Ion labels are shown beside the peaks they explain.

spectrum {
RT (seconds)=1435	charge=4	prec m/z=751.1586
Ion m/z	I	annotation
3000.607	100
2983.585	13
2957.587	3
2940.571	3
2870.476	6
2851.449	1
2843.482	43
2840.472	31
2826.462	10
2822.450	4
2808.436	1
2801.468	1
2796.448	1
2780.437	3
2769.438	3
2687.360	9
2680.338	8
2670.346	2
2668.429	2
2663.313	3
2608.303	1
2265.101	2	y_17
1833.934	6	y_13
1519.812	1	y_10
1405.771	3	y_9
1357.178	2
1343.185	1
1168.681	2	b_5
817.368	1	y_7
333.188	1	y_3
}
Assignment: [+304.2071]-K[+304.2071]TQSN[+0.9840]NAENK[+304.2071]RPEEETGR, probability 85%; or none of these, probability 15%
Intensity explained: 6% | Cleavages seen: 6 of 17 | Species: Rattus norvegicus | Measured neutral mass: 3000.605 Da | Order taken from the database: T2-N5, N6-E8, K10-R11, P12-E15, T16-R18

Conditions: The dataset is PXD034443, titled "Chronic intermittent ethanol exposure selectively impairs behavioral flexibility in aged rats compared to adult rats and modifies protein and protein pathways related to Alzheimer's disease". This one is from Rattus norvegicus. Digestion of the proteins employed trypsin. Analysis was carried out on Q Exactive HF.